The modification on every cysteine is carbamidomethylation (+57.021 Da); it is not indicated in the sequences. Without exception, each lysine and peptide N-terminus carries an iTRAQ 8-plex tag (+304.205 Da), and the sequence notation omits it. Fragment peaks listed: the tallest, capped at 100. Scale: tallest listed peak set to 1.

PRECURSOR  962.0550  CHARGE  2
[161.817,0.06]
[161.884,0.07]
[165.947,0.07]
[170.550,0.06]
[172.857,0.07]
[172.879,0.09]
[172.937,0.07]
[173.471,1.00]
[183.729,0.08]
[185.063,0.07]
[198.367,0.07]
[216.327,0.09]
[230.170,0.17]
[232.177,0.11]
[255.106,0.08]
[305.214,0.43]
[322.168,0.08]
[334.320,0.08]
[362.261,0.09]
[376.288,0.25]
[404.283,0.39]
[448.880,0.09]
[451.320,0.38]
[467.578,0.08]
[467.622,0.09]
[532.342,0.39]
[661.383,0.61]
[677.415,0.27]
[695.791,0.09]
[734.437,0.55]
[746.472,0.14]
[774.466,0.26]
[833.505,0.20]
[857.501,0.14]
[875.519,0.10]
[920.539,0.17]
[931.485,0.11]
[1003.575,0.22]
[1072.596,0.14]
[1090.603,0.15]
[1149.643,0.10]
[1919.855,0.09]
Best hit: VQEITQSVGPEK, 99%
PTMs: only the fixed ones
Theoretical neutral mass: 1922.0934 Da
Explained intensity: 62%
Backbone bonds with an ion: 10 of 11
Source protein: Bud site selection protein 20 (BUD20, Q08004)
Position in protein: 105-116
Taxon: Saccharomyces cerevisiae
Precursor neutral mass: 1922.095 Da
Interpreted peaks: [(451.320, "y1"), (677.415, "y3"), (734.437, "y4"), (833.505, "y5"), (920.539, "y6"), (1149.643, "y8"), (404.283, "b1"), (532.342, "b2"), (661.383, "b3"), (774.466, "b4"), (875.519, "b5"), (1003.575, "b6"), (1090.603, "b7"), (857.501, "b5-H2O"), (1072.596, "b7-H2O"), (376.288, "a1"), (746.472, "a4"), (305.214, "cleaved tag")]

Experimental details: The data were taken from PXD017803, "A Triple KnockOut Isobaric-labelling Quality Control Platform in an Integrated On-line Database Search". Organism of origin: Saccharomyces cerevisiae. Cleaved with trypsin. Fragmentation mode: HCD.